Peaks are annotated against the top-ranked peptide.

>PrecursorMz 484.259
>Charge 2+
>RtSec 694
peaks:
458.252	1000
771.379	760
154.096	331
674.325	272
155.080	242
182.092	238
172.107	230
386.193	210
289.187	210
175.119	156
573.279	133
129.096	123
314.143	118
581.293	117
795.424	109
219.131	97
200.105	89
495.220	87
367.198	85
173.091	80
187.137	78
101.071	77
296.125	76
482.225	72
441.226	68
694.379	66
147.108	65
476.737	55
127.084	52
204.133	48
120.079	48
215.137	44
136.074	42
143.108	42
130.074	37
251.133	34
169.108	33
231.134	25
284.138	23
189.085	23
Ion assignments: 204.13 y2 | 367.20 y3 | 482.23 y4 | 581.29 y5 | 694.38 y6 | 795.42 y7 | 173.09 b2 | 155.08 b2-H2O | 136.07 imm(Y)
Best match: TATLVDYGK
Conf.: very strong
Calculated mass: 966.5022 Da
Bond coverage: 6 of 8
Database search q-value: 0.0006

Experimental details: The enzyme used for digestion was trypsin.